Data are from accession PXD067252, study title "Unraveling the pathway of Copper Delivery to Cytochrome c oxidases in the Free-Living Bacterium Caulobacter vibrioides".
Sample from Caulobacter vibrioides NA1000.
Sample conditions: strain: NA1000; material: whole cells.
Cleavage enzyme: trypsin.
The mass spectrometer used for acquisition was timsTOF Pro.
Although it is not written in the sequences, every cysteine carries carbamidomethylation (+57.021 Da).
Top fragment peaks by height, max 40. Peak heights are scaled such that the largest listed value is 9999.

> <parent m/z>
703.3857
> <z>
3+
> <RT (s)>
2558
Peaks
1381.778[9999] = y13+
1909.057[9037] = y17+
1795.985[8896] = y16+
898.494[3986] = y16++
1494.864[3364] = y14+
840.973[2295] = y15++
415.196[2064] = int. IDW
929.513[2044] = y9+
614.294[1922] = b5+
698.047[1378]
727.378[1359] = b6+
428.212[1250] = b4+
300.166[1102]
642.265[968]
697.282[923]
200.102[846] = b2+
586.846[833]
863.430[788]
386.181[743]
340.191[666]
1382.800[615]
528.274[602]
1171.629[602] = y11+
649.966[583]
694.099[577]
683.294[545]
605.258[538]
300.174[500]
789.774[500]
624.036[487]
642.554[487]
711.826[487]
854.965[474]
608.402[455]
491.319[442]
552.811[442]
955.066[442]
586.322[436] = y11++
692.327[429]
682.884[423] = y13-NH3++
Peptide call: AQIDWIPLEIGSVRPTQGK
Conf.: 90%
Elemental formula: C95H154N26O28 | Calculated mass: 2107.1426 Da | Precursor error: -3.5 ppm | Share of listed intensity explained: 75% | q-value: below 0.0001 | From protein: NADPH-dependent FMN reductase ArsH (CCNA_01574, A0A0H3C6Z4) | Position in protein: 114-132 | Order not fixed by the main ion series: A1-Q2, P7-L8, E9-I10, G11-K19